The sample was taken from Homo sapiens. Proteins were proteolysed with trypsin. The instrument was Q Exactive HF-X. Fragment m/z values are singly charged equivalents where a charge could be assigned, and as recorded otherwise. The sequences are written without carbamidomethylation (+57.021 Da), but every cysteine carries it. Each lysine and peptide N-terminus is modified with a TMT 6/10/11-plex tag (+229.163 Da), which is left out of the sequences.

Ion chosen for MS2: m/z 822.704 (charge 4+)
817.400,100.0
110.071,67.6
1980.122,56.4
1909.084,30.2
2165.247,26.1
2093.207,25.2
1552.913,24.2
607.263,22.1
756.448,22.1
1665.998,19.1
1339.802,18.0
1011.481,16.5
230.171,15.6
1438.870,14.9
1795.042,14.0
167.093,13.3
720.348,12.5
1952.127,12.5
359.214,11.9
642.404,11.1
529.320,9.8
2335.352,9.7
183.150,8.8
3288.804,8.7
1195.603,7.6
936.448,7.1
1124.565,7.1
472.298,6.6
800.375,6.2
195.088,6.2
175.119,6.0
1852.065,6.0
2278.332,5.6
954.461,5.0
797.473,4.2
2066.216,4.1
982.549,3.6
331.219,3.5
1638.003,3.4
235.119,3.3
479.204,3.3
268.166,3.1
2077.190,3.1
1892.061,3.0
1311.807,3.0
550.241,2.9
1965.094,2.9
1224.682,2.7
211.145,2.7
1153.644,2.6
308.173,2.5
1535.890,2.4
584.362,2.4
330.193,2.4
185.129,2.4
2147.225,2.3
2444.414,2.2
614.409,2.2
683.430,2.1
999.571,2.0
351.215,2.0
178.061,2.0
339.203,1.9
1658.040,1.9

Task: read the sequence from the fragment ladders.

The neutral mass calculated from the precursor m/z 822.704 and charge 4+ is 3286.787 Da.

y series from the C-terminal end, starting value H2O + H+ (19.018):
y1 175.119: +156.101 = R
y ion 479.204: +304.085 = an unassigned stretch
y ion 550.241: +71.037 = A
y ion 607.263: +57.022 = G
y ion 720.348: +113.085 = L/I
y ion 817.400: +97.052 = P
y ion 954.461: +137.061 = H
y ion 1011.481: +57.020 = G
y ion 1124.565: +113.084 = L/I
y ion 1195.603: +71.038 = A
From the final y ion to the full peptide (MH+): 2092.19 = an unassigned stretch

Reading the b ions from the N-terminus, with a proton (1.007) as the start:
b1 359.214: +358.207 = E with the terminal +229.16
b2 472.298: +113.084 = L/I
b3 529.320: +57.022 = G
b4 642.404: +113.084 = L/I
b5 756.448: +114.044 = N
b7 982.549: +226.101 = a gap consistent with E + P
b8 1339.802: +357.253 = K(+229.16)
b9 1438.870: +99.068 = V
b10 1552.913: +114.043 = N
b11 1665.998: +113.085 = L/I
b12 1795.042: +129.044 = E
b13 1852.065: +57.023 = G
b14 1909.084: +57.019 = G
b15 1980.122: +71.038 = A
b16 2093.207: +113.085 = L/I

Partial sequence: ELGLN<gap 226.101>KVNLEGGALALGHPLGA<gap 304.085>R. Any L could be I.

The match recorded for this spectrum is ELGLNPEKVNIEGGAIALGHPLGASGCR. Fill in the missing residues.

- PE: calculated 226.095, observed 226.101
- SGC(cam): calculated 304.084, observed 304.085
Calculated mass 3286.786 Da; observed 3286.787 Da.

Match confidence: confident
Ions assigned: 110.071 [immonium H] | 167.093 [internal GH-CO] | 175.119 [y1+] | 183.150 [internal PL-CO] | 185.129 [internal AI] | 195.088 [internal GH] | 211.145 [internal PL] | 230.171 [cleaved tag] | 235.119 [internal HP] | 268.166 [internal PLG] | 308.173 [internal LGH] | 331.219 [a1+] | 339.203 [internal PLGA] | 359.214 [b1+] | 472.298 [b2+] | 479.204 [y4+] | 529.320 [b3+] | 550.241 [y5+] | 584.362 [internal PEK] | 607.263 [y6+] | 614.409 [a4+] | 642.404 [b4+] | 683.430 [internal PEKV] | 720.348 [y7+] | 756.448 [b5+] | 797.473 [internal PEKVN] | 800.375 [y8-NH3+] | 817.400 [y8+] | 936.448 [y9-H2O+] | 954.461 [y9+] | 982.549 [b7+] | 1011.481 [y10+] | 1124.565 [y11+] | 1153.644 [y21++] | 1195.603 [y12+] | 1311.807 [a8+] | 1339.802 [b8+] | 1438.870 [b9+] | 1535.890 [b10-NH3+] | 1552.913 [b10+] | 1638.003 [a11+] | 1665.998 [b11+] | 1795.042 [b12+] | 1852.065 [b13+] | 1892.061 [b14-NH3+] | 1909.084 [b14+] | 1952.127 [a15+] | 1980.122 [b15+] | 2093.207 [b16+] | 2147.225 [b17-NH3+]